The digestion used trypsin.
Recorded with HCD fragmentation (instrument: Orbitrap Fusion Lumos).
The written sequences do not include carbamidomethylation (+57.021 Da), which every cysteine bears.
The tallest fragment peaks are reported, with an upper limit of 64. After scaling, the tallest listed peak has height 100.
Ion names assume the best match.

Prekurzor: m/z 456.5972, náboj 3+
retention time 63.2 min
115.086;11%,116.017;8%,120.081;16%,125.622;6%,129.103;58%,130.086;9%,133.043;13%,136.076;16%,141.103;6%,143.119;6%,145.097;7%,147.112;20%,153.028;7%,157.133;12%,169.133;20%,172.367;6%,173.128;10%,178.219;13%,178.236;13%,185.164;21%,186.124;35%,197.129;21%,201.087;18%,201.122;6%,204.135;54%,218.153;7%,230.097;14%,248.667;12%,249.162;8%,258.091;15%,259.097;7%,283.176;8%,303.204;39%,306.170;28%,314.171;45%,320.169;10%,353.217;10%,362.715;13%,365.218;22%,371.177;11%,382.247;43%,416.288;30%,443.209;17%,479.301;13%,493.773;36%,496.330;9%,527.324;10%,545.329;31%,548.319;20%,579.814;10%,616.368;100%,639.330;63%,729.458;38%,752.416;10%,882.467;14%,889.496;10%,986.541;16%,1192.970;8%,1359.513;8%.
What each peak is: y1 147.112; y2 204.135; y3 303.204; y4 416.288; y5 545.329; y6 616.368; y7 729.458; y9 986.541; y9++ 493.773; b2 186.124; b3 283.176; b4 382.247; b5 479.301; b6 639.330; b6++ 320.169; b7 752.416; y1-H2O 129.103; y1-NH3 130.086; y5-H2O 527.324; b4-NH3 365.218; int PV-CO 169.133; int PV 197.129; int AE 201.087; int PC-CO 230.097; int PC 258.091; int IAE 314.171; int PCI 371.177; imm. C(cam) 133.043
Call: GKPVPCIAELVGK
How sure: confident, 99%
Modified residues: only the fixed ones; Elemental formula: C61H106N16O17S; Calculated mass: 1366.7643 Da; Precursor mass error: +4.0 ppm; Matched intensity: 70%; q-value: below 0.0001; Neutral mass: 1366.770 Da; Order taken from the database: G1-K2